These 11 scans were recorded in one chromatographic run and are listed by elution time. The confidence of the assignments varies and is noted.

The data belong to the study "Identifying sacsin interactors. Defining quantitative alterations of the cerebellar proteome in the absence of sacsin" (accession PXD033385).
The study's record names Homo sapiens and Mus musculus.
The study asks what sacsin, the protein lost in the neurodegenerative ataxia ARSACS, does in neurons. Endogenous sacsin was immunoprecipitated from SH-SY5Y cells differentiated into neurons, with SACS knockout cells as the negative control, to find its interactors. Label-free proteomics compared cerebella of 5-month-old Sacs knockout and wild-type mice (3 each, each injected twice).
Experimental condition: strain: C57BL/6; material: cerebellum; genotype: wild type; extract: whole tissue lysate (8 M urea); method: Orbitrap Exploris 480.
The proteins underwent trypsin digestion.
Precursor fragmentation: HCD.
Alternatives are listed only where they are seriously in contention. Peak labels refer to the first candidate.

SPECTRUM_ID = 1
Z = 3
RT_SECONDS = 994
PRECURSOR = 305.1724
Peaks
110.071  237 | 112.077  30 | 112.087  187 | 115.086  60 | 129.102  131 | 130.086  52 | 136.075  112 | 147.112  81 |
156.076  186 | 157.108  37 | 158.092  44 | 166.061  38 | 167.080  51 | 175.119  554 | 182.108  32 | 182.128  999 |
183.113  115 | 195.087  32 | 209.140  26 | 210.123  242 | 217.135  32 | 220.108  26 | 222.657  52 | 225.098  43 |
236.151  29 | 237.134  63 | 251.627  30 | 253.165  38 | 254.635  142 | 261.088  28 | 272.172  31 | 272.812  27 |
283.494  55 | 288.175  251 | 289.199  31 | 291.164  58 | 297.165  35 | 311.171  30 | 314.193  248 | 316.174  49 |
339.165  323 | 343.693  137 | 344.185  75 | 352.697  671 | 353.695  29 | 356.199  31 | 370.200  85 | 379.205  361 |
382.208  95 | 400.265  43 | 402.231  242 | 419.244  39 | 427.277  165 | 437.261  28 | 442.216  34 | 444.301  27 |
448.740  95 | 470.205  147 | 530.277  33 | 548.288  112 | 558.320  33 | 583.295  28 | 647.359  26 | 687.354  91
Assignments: nothing assigned
Peptide call: no peptide assigned

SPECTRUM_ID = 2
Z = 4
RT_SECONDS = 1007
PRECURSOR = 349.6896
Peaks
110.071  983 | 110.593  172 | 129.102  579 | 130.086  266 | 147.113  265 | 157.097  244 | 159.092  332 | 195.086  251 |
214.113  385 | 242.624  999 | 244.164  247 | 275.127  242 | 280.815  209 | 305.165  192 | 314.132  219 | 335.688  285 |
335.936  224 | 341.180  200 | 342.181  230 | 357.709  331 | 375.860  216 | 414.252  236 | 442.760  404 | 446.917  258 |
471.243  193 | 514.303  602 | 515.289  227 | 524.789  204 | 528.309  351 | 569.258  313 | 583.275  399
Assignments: imm(H) = 110.071, y1-H2O = 129.102, y7^2+ = 442.760, imm(W) = 159.092, y5^2+ = 357.709, b6 = 569.258, y1-NH3 = 130.086, y1 = 147.113, y11^3+ = 446.917, b2 = 195.086, y2 = 244.164, int HH = 275.127, y6^2+ = 414.252, b9^3+ = 342.181, b3-H2O = 314.132
Peptide call: GHHT[Dehydrated]PGLWRQPK
Confidence in the match: fair, 80%
Close rivals: something else (speculative, 20%)

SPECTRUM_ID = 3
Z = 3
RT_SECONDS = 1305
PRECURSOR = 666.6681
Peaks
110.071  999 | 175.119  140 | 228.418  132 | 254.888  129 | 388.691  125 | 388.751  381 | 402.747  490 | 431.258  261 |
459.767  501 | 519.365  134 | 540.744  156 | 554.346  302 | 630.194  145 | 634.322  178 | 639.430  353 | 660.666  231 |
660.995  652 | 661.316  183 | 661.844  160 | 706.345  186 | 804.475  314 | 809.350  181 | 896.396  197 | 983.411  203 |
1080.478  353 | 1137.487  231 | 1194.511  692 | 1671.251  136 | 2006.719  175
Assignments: imm(H) = 110.071, y13 = 1194.511, prec-NH3^3+ = 660.995, b9^2+ = 459.767, b7^2+ = 402.747, y11 = 1080.478, b7 = 804.475, b5 = 554.346, b8^2+ = 431.258, prec-H2O^3+ = 660.666, y12 = 1137.487, y10 = 983.411, y9 = 896.396, y7 = 706.345, y8 = 809.350, y11^2+ = 540.744, y1 = 175.119
Peptide call: RVLGQLHGGPSSCSATGTNR
Confidence in the match: good, 90%
PTMs: none
Theoretical neutral mass: 1996.9861 Da
Error: -1.8 ppm
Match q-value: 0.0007
Source protein: Protease 1 (P15636)

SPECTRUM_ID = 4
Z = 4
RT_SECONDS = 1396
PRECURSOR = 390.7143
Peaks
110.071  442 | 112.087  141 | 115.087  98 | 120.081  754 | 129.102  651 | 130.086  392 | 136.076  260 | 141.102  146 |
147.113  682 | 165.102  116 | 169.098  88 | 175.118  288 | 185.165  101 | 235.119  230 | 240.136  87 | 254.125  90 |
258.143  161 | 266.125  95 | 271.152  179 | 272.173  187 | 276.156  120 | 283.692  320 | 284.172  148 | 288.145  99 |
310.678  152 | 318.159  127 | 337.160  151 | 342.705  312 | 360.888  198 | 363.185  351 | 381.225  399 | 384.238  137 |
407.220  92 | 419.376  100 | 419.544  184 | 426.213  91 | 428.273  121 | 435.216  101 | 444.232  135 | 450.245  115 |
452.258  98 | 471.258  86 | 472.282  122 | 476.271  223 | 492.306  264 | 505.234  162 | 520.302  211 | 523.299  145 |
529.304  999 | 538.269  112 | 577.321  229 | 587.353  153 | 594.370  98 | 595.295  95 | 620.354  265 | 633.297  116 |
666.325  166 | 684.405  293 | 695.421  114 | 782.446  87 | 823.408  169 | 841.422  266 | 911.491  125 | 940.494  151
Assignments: y1 = 147.113, y1-H2O = 129.102, imm(H) = 110.071, y3 = 381.225, y1-NH3 = 130.086, b9 = 841.422, y6 = 620.354, b9-H2O = 823.408, y6^2+ = 310.678, b10 = 940.494, y2 = 284.172, y5 = 523.299, b4 = 444.232, y4 = 452.258, b4-H2O = 426.213, int PAA = 240.136
Peptide call: KPMSLAS[Dehydrated]GSVPAAPHK
Confidence in the match: tentative, 40%
Close rivals: KPMSLASGS[Dehydrated]VPAAPHK (tentative, 40%); KPMS[Dehydrated]LASGSVPAAPHK (speculative, 10%); something else (speculative, 10%)
Same sequence; the site is what is uncertain.
Source protein: Microtubule-associated protein 4 (Map4, P27546)

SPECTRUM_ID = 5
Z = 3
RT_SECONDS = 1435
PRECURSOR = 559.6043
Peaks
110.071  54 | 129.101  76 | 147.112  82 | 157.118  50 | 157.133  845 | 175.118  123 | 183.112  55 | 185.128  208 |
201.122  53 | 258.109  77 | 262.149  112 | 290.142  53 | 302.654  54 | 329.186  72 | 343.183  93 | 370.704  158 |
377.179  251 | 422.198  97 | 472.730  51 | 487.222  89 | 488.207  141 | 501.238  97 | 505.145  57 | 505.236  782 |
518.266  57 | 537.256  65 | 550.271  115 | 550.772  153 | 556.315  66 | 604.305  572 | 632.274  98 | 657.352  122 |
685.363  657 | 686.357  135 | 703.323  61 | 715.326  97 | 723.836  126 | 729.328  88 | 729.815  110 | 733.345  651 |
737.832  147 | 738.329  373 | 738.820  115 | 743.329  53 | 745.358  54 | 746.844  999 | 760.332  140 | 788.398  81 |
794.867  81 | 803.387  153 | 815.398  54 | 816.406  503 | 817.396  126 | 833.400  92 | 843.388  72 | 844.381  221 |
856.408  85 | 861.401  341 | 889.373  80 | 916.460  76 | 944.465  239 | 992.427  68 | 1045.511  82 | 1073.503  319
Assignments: y12^2+ = 746.844, a2 = 157.133, y4 = 505.236, b6 = 685.363, y6 = 733.345, y5 = 604.305, b7 = 816.406, y12-NH3^2+ = 738.329, y7 = 861.401, b9 = 1073.503, y3 = 377.179, b8 = 944.465, y7-NH3 = 844.381, b2 = 185.128, y13^2+ = 803.387, y12-H2O^2+ = 737.832, y4-NH3 = 488.207, y1 = 175.118, y2 = 262.149, int SRQE = 501.238, y7-H2O^2+ = 422.198, y6-H2O = 715.326, b6^2+ = 343.183, y4-H2O = 487.222, a9 = 1045.511, y13-NH3^2+ = 794.867, int QE = 258.109, a8 = 916.460, y7-H2O = 843.388, y8 = 992.427, b5 = 556.315, b9^2+ = 537.256, y11^2+ = 703.323, int LS-H2O = 183.112, y5^2+ = 302.654, int LS = 201.122, b13-NH3^2+ = 743.329, b8^2+ = 472.730
Peptide call: ALSRQEMQEVQS[Formyl]SR
Confidence in the match: tentative, 55%
Close rivals: ALSRQEMQEVQSS[Formyl]R (speculative, 35%)
Same sequence; the site is what is uncertain.

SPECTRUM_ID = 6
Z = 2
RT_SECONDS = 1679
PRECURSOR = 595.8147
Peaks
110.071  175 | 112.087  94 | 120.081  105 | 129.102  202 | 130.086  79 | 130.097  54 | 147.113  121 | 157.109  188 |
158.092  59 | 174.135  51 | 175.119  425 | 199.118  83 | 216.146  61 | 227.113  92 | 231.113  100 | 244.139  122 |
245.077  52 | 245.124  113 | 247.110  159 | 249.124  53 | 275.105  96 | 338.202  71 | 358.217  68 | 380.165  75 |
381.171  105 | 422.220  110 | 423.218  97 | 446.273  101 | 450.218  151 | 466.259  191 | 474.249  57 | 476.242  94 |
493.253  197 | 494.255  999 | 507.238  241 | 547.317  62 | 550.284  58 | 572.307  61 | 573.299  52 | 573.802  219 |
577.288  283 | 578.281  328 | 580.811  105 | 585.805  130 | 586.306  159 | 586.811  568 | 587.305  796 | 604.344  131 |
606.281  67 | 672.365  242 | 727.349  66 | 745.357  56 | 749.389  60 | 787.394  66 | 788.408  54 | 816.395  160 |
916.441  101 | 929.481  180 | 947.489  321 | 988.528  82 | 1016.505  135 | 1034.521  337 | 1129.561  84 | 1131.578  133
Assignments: prec-NH3^2+ = 587.305, prec-H2O^2+ = 586.811, y1 = 175.119, y9 = 1034.521, y8 = 947.489, y1-H2O = 157.109, b8 = 929.481, b7 = 816.395, b9 = 1016.505, b2 = 244.139, y2-NH3 = 245.124, y4 = 446.273, imm(R-NH3) = 112.087, b2-NH3 = 227.113, b6-H2O = 727.349, y5 = 547.317, a2 = 216.146, y6 = 749.389, y1-NH3 = 158.092, y8^2+ = 474.249, b6 = 745.357
Peptide call: RSPTW[Oxidation]TALSR
Confidence in the match: fair, 75%
Close rivals: something else (speculative, 25%)

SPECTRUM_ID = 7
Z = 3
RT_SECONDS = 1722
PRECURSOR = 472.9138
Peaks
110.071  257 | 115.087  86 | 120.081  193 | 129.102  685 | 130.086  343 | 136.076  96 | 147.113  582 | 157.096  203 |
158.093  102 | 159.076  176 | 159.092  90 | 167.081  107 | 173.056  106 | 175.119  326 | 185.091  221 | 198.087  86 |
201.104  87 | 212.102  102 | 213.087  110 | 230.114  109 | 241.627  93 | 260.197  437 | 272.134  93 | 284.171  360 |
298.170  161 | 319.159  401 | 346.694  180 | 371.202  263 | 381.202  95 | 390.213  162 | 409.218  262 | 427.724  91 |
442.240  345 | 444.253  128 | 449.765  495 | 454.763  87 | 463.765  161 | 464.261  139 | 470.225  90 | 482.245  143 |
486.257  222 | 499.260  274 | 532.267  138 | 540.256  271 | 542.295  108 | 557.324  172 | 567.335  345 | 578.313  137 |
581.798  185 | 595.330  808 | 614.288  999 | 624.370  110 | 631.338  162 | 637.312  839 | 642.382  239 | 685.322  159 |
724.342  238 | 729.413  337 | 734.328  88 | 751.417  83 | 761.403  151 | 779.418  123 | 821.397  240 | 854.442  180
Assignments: y5 = 637.312, b5 = 595.330, y5^2+ = 319.159, a5 = 567.335, y1 = 175.119, y4 = 540.256, y3 = 409.218, imm(H) = 110.071, y7 = 821.397, y6 = 724.342, imm(F) = 120.081, b6^2+ = 346.694, b7^2+ = 390.213, b5^2+ = 298.170, b7-H2O = 761.403, b4 = 482.245, b7 = 779.418, y1-NH3 = 158.093, b7-H2O^2+ = 381.202, b4^2+ = 241.627, a7 = 751.417
Peptide call: HRTSLPSPMFSR selected as M+1
Confidence in the match: firm, 99%
PTMs: none
Theoretical neutral mass: 1414.7140 Da
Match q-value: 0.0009

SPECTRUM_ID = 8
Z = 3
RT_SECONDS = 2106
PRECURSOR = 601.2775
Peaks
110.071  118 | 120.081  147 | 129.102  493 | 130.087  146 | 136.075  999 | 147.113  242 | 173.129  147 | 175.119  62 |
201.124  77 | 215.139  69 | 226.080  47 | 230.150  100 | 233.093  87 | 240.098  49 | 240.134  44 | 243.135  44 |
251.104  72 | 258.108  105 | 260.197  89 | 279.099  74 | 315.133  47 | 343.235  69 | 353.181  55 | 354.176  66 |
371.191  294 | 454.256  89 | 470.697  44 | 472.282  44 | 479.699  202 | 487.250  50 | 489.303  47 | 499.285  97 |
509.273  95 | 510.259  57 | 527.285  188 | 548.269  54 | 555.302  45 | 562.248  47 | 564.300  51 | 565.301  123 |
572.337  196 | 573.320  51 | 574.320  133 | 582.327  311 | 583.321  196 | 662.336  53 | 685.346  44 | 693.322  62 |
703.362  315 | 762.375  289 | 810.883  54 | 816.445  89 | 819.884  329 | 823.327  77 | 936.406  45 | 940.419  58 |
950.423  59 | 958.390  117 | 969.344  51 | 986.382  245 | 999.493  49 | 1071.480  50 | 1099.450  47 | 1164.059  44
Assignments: imm(Y) = 136.075, y1-H2O = 129.102, y14^2+ = 819.884, y6 = 703.362, y13^2+ = 762.375, b8 = 986.382, y1 = 147.113, y1-NH3 = 130.087, y5 = 574.320, a8 = 958.390, y7 = 816.445, y2 = 260.197, b7 = 823.327, b2 = 279.099, a2 = 251.104, int IE-CO = 215.139, y9-NH3^2+ = 510.259, y14-H2O^2+ = 810.883, int EAN = 315.133, y6-H2O = 685.346, int IE = 243.135
Peptide call: YDTDRS[Formyl]GYIEANELK
Confidence in the match: fair, 65%
Close rivals: YDT[Formyl]DRSGYIEANELK (speculative, 25%)
Same sequence; the site is what is uncertain.

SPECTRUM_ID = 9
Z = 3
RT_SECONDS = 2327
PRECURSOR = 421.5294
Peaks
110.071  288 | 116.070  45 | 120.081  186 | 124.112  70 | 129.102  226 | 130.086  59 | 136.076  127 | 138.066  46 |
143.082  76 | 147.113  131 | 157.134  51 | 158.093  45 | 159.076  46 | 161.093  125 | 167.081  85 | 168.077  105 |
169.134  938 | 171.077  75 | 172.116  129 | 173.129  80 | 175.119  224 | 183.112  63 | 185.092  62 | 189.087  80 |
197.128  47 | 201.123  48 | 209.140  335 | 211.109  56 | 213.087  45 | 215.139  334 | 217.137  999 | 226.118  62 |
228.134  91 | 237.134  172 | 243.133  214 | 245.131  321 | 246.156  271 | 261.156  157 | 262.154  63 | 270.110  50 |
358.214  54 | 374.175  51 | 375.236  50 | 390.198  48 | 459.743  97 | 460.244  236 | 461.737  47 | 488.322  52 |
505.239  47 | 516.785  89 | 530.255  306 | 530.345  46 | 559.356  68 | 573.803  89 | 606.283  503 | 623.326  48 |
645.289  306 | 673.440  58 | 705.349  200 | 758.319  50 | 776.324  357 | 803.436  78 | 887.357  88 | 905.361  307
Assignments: a2 = 217.137, y7 = 776.324, b2 = 245.131, y8 = 905.361, y5 = 530.255, y6 = 645.289, y1-H2O = 129.102, y2 = 261.156, y1 = 147.113, y8-H2O = 887.357, y1-NH3 = 130.086, b3 = 358.214, int MIE = 374.175, y7-H2O = 758.319, int GT[Dehydrated]E = 270.110, y3 = 390.198
Peptide call: LMIEMDGT[Dehydrated]ENK
Confidence in the match: fair, 80%
Close rivals: something else (speculative, 20%)

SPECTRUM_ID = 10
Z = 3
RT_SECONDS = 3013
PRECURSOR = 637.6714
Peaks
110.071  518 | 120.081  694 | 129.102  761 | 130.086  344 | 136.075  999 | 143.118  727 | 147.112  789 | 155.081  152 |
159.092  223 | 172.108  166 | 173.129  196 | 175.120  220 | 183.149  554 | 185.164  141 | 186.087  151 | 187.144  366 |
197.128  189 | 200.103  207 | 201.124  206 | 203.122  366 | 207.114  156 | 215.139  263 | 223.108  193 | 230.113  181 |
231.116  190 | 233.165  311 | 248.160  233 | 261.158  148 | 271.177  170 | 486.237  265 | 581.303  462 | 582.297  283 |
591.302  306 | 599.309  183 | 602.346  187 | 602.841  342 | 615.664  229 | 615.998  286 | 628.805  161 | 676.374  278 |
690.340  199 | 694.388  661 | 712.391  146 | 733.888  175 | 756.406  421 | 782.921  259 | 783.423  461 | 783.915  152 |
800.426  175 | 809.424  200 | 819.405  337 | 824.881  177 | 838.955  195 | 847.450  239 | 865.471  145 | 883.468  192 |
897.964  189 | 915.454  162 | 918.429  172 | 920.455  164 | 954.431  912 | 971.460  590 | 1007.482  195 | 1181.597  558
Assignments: nothing assigned
Peptide call: unknown

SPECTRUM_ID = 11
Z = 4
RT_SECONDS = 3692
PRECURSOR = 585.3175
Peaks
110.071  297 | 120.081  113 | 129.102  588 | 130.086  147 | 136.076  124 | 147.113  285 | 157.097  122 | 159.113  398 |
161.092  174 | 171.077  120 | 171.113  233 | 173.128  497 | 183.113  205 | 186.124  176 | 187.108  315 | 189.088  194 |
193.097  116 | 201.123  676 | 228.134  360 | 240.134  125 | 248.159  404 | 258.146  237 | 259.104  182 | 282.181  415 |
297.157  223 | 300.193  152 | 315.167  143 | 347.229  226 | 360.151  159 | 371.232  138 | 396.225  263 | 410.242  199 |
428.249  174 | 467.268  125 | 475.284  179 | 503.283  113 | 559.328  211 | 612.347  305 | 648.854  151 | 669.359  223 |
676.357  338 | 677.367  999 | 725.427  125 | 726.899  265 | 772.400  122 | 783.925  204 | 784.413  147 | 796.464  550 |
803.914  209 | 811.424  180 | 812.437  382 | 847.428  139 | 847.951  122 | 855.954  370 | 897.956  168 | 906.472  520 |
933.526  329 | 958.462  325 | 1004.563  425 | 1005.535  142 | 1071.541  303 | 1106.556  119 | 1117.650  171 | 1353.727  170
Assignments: nothing assigned
Peptide call: not identified